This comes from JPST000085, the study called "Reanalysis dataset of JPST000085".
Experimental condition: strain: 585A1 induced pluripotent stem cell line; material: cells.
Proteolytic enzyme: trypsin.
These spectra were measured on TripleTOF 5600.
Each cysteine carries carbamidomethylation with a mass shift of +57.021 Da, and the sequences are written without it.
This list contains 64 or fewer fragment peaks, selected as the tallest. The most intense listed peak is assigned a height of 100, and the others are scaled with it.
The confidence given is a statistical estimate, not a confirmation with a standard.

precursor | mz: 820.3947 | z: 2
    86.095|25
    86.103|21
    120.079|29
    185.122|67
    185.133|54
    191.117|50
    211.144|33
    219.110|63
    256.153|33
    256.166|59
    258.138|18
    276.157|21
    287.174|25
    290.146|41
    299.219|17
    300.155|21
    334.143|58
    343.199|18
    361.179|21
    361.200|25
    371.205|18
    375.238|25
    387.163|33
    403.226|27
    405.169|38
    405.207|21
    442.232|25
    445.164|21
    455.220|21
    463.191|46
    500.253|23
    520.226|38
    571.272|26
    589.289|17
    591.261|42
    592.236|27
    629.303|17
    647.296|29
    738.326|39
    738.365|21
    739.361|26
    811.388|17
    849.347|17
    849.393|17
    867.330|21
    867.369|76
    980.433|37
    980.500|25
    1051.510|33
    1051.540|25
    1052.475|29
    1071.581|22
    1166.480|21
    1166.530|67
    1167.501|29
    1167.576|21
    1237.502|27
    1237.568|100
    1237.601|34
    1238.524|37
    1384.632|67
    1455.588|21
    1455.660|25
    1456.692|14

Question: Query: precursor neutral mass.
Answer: 1638.775 Da = 2 × (m/z − 1.00728).

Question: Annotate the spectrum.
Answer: y2+ +EK 276.16; y4+ +DE 520.23; y5+ +A 591.26; y6+ +F 738.33; y7+ +E 867.37; y9+ +AL 1051.51; y10+ +D 1166.53; y11+ +A 1237.57; y12+ +F 1384.63; y13+ +A 1455.66; b3+ +LAA 256.17; b4+ +F 403.23; b6+ +AD 589.29; y7-H2O+ 849.35; a4+ 375.24; p-H2O++ 811.39; int(DAL) 300.16; L/I immonium 86.10; F immonium 120.08

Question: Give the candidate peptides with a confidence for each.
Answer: LAAFADALEFADEEK (secure)

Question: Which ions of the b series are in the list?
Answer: b3, b4 and b6.

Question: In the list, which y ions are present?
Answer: y2, y4, y5, y6, y7, y9, y10, y11, y12 and y13.

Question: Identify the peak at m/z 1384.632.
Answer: The peak at m/z 1384.632 comes from y12+, that is, the last 12 residues (FADALEFADEEK), charge 1+.

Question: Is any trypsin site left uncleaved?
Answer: None.